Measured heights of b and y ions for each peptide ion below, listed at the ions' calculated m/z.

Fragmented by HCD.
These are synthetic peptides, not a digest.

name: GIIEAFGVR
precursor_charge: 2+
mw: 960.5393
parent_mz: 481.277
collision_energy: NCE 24
ions:
  171.113: 26  # b2
  175.119: 4  # y1
  239.642: 1  # y4^2
  274.187: 2  # y2
  275.161: 1  # y5^2
  284.197: 18  # b3
  331.209: 16  # y3
  339.682: 1  # y6^2
  396.224: 48  # y7^2
  413.239: 6  # b4
  452.766: 1  # y8^2
  478.277: 31  # y4
  484.277: 4  # b5
  549.314: 77  # y5
  631.345: 1  # b6
  678.357: 100  # y6
  688.366: 1  # b7
  787.435: 1  # b8
  791.441: 65  # y7

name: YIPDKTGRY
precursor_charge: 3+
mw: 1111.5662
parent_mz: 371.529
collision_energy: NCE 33
ions:
  182.081: 2  # y1
  248.629: 1  # y4^2
  277.155: 4  # b2
  312.677: 10  # y5^2
  338.182: 3  # y2
  370.190: 11  # y6^2
  395.204: 29  # y3
  418.717: 50  # y7^2
  475.259: 1  # y8^2
  496.251: 87  # y4
  624.346: 92  # y5
  739.373: 100  # y6
  836.426: 4  # y7

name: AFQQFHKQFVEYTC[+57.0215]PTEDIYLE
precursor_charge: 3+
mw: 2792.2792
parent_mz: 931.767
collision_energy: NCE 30
ions:
  148.060: 54  # y1
  219.113: 11  # b2
  261.145: 100  # y2
  347.171: 13  # b3
  424.208: 13  # y3
  475.230: 10  # b4
  508.259: 3  # b8^2
  581.793: 5  # b9^2
  622.298: 12  # b5
  631.327: 8  # b10^2
  652.319: 2  # y5
  695.849: 13  # b11^2
  759.357: 18  # b6
  777.380: 15  # b12^2
  827.904: 15  # b13^2
  887.452: 14  # b7
  907.920: 32  # b14^2
  956.446: 3  # b15^2
  1006.970: 5  # b16^2
  1015.511: 11  # b8
  1071.491: 5  # b17^2
  1129.005: 64  # b18^2
  1162.579: 13  # b9
  1185.547: 8  # b19^2
  1261.648: 19  # b10
  1390.690: 15  # b11
  1553.754: 9  # b12
  1654.801: 7  # b13
  1814.832: 7  # b14

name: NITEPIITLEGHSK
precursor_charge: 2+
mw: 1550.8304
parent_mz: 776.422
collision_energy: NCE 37
ions:
  147.113: 8  # y1
  228.134: 98  # b2
  234.145: 13  # y2
  329.182: 28  # b3
  371.204: 32  # y3
  428.225: 60  # y4
  458.225: 4  # b4
  547.814: 7  # y10^2
  557.268: 41  # y5
  670.352: 31  # y6
  771.400: 69  # y7
  884.484: 55  # y8
  997.568: 12  # y9
  1094.620: 100  # y10
  1223.663: 12  # y11
  1324.711: 27  # y12

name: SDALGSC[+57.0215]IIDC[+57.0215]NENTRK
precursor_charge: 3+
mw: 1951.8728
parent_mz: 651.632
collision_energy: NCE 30
ions:
  147.113: 8  # y1
  203.066: 51  # b2
  274.103: 71  # b3
  303.214: 3  # y2
  387.187: 4  # b4
  404.262: 2  # y3
  444.209: 2  # b5
  461.214: 3  # y7^2
  518.305: 6  # y4
  518.727: 3  # y8^2
  575.269: 12  # y9^2
  631.812: 9  # y10^2
  647.347: 5  # y5
  711.827: 16  # y11^2
  755.343: 17  # y12^2
  761.390: 7  # y6
  783.854: 100  # y13^2
  840.396: 28  # y14^2
  875.914: 33  # y15^2
  921.421: 17  # y7
  1036.448: 24  # y8
  1149.532: 20  # y9
  1262.616: 5  # y10